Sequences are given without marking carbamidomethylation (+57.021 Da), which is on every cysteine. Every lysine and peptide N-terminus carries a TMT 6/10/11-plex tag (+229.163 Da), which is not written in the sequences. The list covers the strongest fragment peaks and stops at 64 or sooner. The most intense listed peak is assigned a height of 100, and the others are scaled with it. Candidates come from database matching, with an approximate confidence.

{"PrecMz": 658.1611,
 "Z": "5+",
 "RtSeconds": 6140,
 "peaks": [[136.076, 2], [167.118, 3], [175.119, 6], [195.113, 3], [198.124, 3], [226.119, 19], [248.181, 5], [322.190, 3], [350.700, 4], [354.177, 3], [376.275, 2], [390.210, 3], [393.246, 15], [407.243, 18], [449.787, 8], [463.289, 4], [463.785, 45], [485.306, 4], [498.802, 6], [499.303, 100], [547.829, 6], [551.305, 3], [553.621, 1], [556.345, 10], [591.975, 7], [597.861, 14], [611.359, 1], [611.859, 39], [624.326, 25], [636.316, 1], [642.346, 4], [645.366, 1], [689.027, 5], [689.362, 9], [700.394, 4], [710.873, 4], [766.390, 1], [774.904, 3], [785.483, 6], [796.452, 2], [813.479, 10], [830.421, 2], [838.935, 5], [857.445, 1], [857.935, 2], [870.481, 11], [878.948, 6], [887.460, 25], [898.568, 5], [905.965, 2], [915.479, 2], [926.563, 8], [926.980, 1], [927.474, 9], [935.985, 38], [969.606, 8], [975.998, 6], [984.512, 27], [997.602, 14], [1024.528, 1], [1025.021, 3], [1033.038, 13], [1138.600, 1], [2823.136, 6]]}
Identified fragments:
175.119 y1+
390.210 y4+
645.366 y7+
870.481 y10+
642.346 y13++
710.873 y14++
774.904 y15++
838.935 y16++
887.460 y17++
591.975 y17+++
935.985 y18++
624.326 y18+++
984.512 y19++
1033.038 y20++
689.027 y20+++
322.190 b4++
700.394 b5+
350.700 b5++
813.479 b6+
407.243 b6++
926.563 b7+
463.785 b7++
997.602 b8+
499.303 b8++
547.829 b9++
611.859 b10++
1138.600 y12-NH3+
766.390 y15-NH3++
830.421 y16-NH3++
878.948 y17-NH3++
926.980 y18-H2O++
927.474 y18-NH3++
975.998 y19-NH3++
1024.528 y20-NH3++
796.452 b6-NH3+
785.483 a6+
898.568 a7+
969.606 a8+
167.118 internal PP-CO
195.113 internal PP
198.124 internal PQ-CO
226.119 internal PQ
354.177 internal PQQ
689.362 y20+++ iso1
1025.021 y20-NH3++ iso1
Leading candidate: RGAEGILAPQPPPPQQHQERPGAAAIGSAR
Assignment confidence: confident, 99%
Modifications: only the fixed ones; Formula: C139[13C]4H233N46[15N]O42; Mass error: +1.4 ppm; Matched intensity: 85%; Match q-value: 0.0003; Source protein: Ataxin-2-like protein (ATXN2L, Q8WWM7); Residues: 71-100; Species: Homo sapiens

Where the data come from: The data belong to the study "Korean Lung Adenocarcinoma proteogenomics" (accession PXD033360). organism=Homo sapiens. The sample: material: lung tissue; clinical group: never-smoker lung adenocarcinoma without EGFR or ALK alteration; extract: tryptic peptides, high-pH reversed-phase fraction, global proteome; fraction: 14. Protease used: trypsin. Tandem mass spectra were obtained on Q Exactive by means of HCD fragmentation.